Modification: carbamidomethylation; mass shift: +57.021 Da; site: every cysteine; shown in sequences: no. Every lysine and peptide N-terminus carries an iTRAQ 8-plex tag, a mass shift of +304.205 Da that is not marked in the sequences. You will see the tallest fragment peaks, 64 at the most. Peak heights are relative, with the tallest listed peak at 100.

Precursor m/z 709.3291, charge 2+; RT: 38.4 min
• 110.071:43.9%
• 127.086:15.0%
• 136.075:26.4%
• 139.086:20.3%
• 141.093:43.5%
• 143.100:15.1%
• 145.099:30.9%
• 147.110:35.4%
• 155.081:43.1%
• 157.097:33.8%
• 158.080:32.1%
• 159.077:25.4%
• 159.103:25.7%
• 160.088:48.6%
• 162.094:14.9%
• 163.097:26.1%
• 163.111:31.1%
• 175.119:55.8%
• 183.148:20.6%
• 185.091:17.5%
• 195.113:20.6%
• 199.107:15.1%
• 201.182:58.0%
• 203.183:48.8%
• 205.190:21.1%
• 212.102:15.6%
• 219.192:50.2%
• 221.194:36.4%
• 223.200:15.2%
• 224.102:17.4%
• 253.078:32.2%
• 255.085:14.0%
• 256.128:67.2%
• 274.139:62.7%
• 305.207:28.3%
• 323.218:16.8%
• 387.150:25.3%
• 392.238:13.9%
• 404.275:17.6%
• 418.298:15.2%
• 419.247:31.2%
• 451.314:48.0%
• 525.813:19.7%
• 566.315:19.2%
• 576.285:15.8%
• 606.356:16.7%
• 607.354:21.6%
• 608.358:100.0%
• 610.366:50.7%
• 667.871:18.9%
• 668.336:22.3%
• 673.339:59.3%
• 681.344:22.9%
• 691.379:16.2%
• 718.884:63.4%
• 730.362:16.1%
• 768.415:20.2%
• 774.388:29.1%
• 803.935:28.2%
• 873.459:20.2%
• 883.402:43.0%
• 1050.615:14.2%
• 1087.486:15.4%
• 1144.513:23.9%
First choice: NFDSDFGGPGT (99%)
Mods: only the fixed ones; Error: -2.0 ppm; Bonds covered: 6 of 10; Termini: one end was not made by the enzyme; Residues the ladder does not order: S4-D5, F6-G7, P9-T11
Peaks accounted for:
mz,ion
159.08,y2-H2O
256.13,y3-H2O
274.14,y3
305.21,intact tag
419.25,b1
566.32,b2
681.34,b3
883.40,b5
1087.49,b7
1144.51,b8

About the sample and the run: Source organism: Penaeus vannamei. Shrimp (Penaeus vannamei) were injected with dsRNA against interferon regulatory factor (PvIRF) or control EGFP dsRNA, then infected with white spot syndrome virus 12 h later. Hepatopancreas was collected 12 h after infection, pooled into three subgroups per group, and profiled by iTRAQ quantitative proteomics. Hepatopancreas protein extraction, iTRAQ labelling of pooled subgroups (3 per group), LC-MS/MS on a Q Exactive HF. Recorded for this sample: material: hepatopancreas; treatment: white spot syndrome virus infection; time: 12 h post infection. Proteolytic enzyme: trypsin. Acquisition instrument: Q Exactive HF.